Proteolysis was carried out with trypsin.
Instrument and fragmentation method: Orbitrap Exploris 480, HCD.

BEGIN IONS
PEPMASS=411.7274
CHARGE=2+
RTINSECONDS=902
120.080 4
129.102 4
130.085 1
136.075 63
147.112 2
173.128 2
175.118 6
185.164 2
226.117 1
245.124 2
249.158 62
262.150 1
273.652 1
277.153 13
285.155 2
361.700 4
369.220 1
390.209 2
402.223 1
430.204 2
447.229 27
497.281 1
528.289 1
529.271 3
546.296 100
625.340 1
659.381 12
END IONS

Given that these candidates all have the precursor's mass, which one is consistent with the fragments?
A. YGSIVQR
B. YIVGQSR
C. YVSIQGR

The answer is B. Per candidate, the matched b and y ions number 2 for A, 8 for B and 2 for C.

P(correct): 0.99
Assignments:
- 546.30: y5
- 136.08: Y immonium
- 249.16: a2
- 447.23: y4
- 277.15: b2
- 659.38: y6
- 175.12: y1
- 529.27: y5-NH3
- 245.12: y2-NH3
- 430.20: y4-NH3
- 390.21: y3
- 285.16: int VGQ
- 528.29: y5-H2O
- 273.65: y5²⁺
- 262.15: y2